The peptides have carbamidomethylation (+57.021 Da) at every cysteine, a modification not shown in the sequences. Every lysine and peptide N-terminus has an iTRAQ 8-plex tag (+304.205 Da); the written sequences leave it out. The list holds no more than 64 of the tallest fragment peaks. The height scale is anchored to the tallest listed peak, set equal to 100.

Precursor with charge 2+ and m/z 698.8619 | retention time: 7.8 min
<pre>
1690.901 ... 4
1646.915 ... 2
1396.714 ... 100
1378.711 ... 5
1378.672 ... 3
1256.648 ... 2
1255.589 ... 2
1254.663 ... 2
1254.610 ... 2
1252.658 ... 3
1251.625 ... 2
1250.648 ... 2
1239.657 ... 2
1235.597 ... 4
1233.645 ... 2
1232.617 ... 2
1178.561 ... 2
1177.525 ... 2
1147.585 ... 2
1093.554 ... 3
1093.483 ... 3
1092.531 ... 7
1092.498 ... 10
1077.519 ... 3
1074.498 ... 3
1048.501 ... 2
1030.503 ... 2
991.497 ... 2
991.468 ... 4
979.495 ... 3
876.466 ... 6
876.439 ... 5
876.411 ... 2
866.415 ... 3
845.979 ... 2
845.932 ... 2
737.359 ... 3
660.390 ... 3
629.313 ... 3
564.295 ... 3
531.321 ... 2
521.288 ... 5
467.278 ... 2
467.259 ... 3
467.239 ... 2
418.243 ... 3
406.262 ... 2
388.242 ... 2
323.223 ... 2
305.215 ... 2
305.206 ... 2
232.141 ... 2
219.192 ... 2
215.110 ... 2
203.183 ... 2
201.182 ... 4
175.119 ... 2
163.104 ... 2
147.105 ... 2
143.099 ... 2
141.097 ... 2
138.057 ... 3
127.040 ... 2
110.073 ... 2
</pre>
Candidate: TDSQ[Deamidated]EISVGR, probability 0.85
Modifications: deamidation on Q4; Elemental formula: C50[13C]7H97N16[15N]O23; Calculated mass: 1395.7148 Da; Matched intensity: 15%; Backbone bonds with an ion: 7 of 9; From protein: Legume lectin domain-containing protein (Ahy_A09g041451, A0A445BCT0); Taxon: Arachis hypogaea
What each peak is:
<pre>
1690.901 ... 4 [?]
1646.915 ... 2 [?]
1396.714 ... 100 [?]
1378.711 ... 5 [?]
1378.672 ... 3 [?]
1256.648 ... 2 [?]
1255.589 ... 2 [?]
1254.663 ... 2 [?]
1254.610 ... 2 [?]
1252.658 ... 3 [?]
1251.625 ... 2 [?]
1250.648 ... 2 [?]
1239.657 ... 2 [?]
1235.597 ... 4 [?]
1233.645 ... 2 [?]
1232.617 ... 2 [?]
1178.561 ... 2 [?]
1177.525 ... 2 [?]
1147.585 ... 2 [b8-H2O+]
1093.554 ... 3 [?]
1093.483 ... 3 [?]
1092.531 ... 7 [?]
1092.498 ... 10 [?]
1077.519 ... 3 [?]
1074.498 ... 3 [?]
1048.501 ... 2 [b7-H2O+]
1030.503 ... 2 [?]
991.497 ... 2 [?]
991.468 ... 4 [y9+]
979.495 ... 3 [b6+]
876.466 ... 6 [?]
876.439 ... 5 [y8+]
876.411 ... 2 [?]
866.415 ... 3 [b5+]
845.979 ... 2 [?]
845.932 ... 2 [?]
737.359 ... 3 [b4+]
660.390 ... 3 [?]
629.313 ... 3 [?]
564.295 ... 3 [?]
531.321 ... 2 [y5+]
521.288 ... 5 [b2+]
467.278 ... 2 [?]
467.259 ... 3 [?]
467.239 ... 2 [?]
418.243 ... 3 [y4+]
406.262 ... 2 [b1+]
388.242 ... 2 [?]
323.223 ... 2 [?]
305.215 ... 2 [intact tag]
305.206 ... 2 [?]
232.141 ... 2 [y2+]
219.192 ... 2 [?]
215.110 ... 2 [y2-NH3+]
203.183 ... 2 [?]
201.182 ... 4 [?]
175.119 ... 2 [y1+]
163.104 ... 2 [?]
147.105 ... 2 [?]
143.099 ... 2 [?]
141.097 ... 2 [?]
138.057 ... 3 [?]
127.040 ... 2 [?]
110.073 ... 2 [?]
</pre>

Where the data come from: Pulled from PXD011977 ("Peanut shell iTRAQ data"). The sample comes from Arachis hypogaea. Sample details: run type: fraction series; material: shell; extract: high-pH reversed-phase peptide fraction; itraq channels: mixed treatment conditions. The protein sample was treated with trypsin for digestion. Measurements were performed with TripleTOF 5600 as the instrument.